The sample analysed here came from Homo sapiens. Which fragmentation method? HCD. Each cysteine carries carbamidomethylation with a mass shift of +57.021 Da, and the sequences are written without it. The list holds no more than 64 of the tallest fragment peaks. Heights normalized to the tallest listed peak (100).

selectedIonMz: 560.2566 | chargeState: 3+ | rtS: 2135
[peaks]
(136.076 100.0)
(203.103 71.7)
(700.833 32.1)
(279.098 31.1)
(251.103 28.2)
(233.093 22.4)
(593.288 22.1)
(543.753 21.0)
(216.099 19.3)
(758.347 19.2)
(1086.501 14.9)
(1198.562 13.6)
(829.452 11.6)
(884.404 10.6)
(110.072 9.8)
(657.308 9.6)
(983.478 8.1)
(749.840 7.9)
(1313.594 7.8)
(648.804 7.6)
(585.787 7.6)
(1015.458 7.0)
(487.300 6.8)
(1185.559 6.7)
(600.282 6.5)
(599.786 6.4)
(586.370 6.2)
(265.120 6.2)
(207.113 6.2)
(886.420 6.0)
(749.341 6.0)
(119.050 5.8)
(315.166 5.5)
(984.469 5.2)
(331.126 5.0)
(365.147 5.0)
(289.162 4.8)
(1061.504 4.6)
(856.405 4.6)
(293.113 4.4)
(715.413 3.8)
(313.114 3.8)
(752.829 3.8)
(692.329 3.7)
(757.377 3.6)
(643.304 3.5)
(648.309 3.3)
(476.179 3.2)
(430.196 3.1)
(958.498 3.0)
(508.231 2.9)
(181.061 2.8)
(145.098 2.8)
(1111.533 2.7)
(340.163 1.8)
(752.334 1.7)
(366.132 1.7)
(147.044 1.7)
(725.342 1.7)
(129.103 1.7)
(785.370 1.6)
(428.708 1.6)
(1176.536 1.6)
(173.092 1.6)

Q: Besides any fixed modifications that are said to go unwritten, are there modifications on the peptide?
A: No reportable modification.

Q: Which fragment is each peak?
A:
203.103 → y2 +PS
340.163 → y3 +H
757.377 → y6 +NRF
886.420 → y7 +E
1015.458 → y8 +E
508.231 → y8²⁺
1086.501 → y9 +A
543.753 → y9²⁺
1185.559 → y10 +V
593.288 → y10²⁺
700.833 → y12²⁺ +SQ
758.347 → y13²⁺ +D
279.098 → b2 +YD
366.132 → b3 +S
648.309 → y11-H2O²⁺
648.804 → y11-NH3²⁺
749.341 → y13-H2O²⁺
749.840 → y13-NH3²⁺
476.179 → b4-H2O
251.103 → a2
216.099 → SQ internal
313.114 → DSQ-H2O internal
315.166 → SQV internal
331.126 → DSQ internal
430.196 → DSQV internal
110.072 → imm. H
136.076 → imm. Y

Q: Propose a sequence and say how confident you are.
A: YDSQVAEENRFHPS, 0.99